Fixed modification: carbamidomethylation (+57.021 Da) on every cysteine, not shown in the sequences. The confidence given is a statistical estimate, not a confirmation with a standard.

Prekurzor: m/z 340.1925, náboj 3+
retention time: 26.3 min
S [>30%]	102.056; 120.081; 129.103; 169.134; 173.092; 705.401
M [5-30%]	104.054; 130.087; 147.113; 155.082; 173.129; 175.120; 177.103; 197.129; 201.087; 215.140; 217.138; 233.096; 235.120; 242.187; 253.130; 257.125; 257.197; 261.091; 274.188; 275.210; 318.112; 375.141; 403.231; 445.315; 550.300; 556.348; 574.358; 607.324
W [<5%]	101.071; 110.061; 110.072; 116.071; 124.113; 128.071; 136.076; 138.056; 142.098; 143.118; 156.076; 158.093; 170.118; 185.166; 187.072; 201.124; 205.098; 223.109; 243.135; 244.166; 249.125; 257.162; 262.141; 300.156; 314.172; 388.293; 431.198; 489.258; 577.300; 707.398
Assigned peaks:
  147.11 y1
  275.21 y2
  388.29 y3
  445.32 y4
  574.36 y5
  705.40 y6
  201.09 b2
  314.17 b3
  129.10 y1-H2O
  130.09 y1-NH3
  257.20 y2-H2O
  556.35 y5-H2O
  173.09 a2
  300.16 internal-EGL
  318.11 internal-MEG
  431.20 internal-IMEG
  102.06 immonium E
  104.05 immonium M
Best match: AEIMEGLKK - 99%
Formula: C44H79N11O14S
Calculated monoisotopic mass: 1017.5529 Da
Share of listed intensity explained: 53%
Backbone bonds with an ion: 7 of 8
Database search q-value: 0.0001
Neutral mass: 1017.556 Da
Order not fixed by the main ion series: A1-E2

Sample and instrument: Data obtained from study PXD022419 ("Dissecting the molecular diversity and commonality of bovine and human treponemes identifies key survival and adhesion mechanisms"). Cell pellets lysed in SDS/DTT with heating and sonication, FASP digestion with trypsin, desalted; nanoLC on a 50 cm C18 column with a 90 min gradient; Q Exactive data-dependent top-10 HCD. Experimental condition: material: cell pellet. The peptides come from proteins digested with trypsin. Spectra were acquired on Q Exactive.